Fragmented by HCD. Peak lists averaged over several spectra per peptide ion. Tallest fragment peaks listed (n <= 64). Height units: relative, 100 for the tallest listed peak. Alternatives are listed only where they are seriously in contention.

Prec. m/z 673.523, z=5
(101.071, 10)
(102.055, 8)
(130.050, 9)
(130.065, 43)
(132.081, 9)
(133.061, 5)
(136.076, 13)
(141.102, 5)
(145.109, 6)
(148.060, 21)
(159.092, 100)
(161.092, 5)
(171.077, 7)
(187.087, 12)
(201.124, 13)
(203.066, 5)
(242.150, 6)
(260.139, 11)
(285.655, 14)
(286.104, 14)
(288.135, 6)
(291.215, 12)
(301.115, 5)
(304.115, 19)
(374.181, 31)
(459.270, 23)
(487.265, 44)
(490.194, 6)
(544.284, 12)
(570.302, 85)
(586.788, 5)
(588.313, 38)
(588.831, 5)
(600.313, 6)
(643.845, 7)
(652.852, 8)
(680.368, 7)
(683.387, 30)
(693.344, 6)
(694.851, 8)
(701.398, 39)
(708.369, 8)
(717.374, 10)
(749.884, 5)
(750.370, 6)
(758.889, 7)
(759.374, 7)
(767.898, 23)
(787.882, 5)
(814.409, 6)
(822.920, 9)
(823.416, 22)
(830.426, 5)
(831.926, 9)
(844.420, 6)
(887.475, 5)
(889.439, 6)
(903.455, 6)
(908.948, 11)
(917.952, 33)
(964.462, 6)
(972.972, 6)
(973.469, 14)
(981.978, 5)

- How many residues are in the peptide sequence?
  It contains 25 residues.

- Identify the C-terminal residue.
  E, that is, glutamate.

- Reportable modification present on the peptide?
  Yes: an iTRAQ 4-plex tag on the N-terminus, an iTRAQ 4-plex tag on K18, phosphorylation on S19 and an iTRAQ 4-plex tag on K20.

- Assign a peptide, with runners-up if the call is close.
  [+144.1021]-DNLTLWTSDLQGDQTEEK[+144.1021]S[+79.9663]K[+144.1021]DEGLE, probability 98%

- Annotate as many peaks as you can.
  148.060 = y1, 260.139 = b1, 374.181 = b2, 487.265 = b3, 588.313 = b4, 701.398 = b5, 887.475 = b6, 130.050 = y1-H2O, 903.455 = y7-H3PO4, 652.852 = y9-H3PO4(2+), 717.374 = y10-H3PO4(2+), 767.898 = y11-H3PO4(2+), 831.926 = y12-H3PO4(2+), 889.439 = y13-H3PO4(2+), 917.952 = y14-H3PO4(2+), 981.978 = y15-H3PO4(2+), 570.302 = b4-H2O, 683.387 = b5-H2O, 459.270 = a3, 203.066 = int(SD), 242.150 = int(LQ), 286.104 = int(TSD-H2O), 288.135 = int(WT), 301.115 = int(QGD), 304.115 = int(TSD), 490.194 = int(WTSD), 101.071 = imm(Q), 102.055 = imm(E), 159.092 = imm(W), 145.109 = whole tag

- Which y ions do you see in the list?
  y1.

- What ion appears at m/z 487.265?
  m/z 487.265 is labelled b3, which refers to the first 3 residues (DNL), charge 1+.

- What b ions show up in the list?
  b1, b2, b3, b4, b5 and b6.